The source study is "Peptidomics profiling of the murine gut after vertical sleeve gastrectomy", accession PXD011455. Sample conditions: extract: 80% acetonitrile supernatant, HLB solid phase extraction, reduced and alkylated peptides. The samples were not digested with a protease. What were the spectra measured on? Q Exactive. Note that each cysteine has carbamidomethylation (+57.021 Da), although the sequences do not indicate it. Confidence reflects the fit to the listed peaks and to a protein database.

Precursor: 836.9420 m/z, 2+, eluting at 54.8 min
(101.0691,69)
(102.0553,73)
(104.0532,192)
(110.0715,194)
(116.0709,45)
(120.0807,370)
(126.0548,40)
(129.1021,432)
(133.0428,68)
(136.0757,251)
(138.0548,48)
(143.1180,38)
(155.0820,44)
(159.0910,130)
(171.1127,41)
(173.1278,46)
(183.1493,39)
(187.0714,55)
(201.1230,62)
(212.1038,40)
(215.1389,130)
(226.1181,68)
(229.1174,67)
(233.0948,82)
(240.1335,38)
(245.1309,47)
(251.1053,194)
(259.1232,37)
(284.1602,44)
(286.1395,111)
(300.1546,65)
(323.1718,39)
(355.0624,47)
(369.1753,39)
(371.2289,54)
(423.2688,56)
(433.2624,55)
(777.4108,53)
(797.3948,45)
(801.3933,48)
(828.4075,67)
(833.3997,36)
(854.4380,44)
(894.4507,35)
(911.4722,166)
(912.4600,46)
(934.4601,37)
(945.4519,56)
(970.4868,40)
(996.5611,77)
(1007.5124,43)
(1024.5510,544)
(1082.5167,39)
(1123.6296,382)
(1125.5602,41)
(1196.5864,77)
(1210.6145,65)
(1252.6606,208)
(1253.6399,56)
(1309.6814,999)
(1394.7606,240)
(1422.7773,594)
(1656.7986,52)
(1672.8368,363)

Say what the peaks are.
| m/z | ion |
|---|---|
| 251.1053 | y2 +MT |
| 854.4380 | b7 |
| 911.4722 | b8 +G |
| 1024.5510 | b9 +I |
| 1123.6296 | b10 +V |
| 1252.6606 | b11 +E |
| 1309.6814 | b12 +G |
| 1422.7773 | b13 +L |
| 777.4108 | b14 2+ +M |
| 102.0553 | y1-H2O |
| 233.0948 | y2-H2O |
| 894.4507 | b8-NH3 |
| 1007.5124 | b9-NH3 |
| 996.5611 | a9 |
| 143.1180 | internal GI-CO |
| 171.1127 | internal GI |
| 187.0714 | internal EG |
| 201.1230 | internal VE-CO |
| 229.1174 | internal VE |
| 245.1309 | internal LM |
| 286.1395 | internal VEG |
| 300.1546 | internal EGL |
| 104.0532 | imm M |
| 110.0715 | imm H |
| 120.0807 | imm F |

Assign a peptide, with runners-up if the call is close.
KVIHDNFGIVEGLMT
Estimated confidence: 0.99

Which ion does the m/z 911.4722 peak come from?
The peak at m/z 911.4722 is b8: the first 8 residues (KVIHDNFG), charge 1+.

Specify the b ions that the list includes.
b7, b8, b9, b10, b11, b12, b13 and b14.

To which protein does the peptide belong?
Glyceraldehyde-3-phosphate dehydrogenase (Gapdh, P16858), residues 160 to 174 (not unique: other genes encoding it, 4).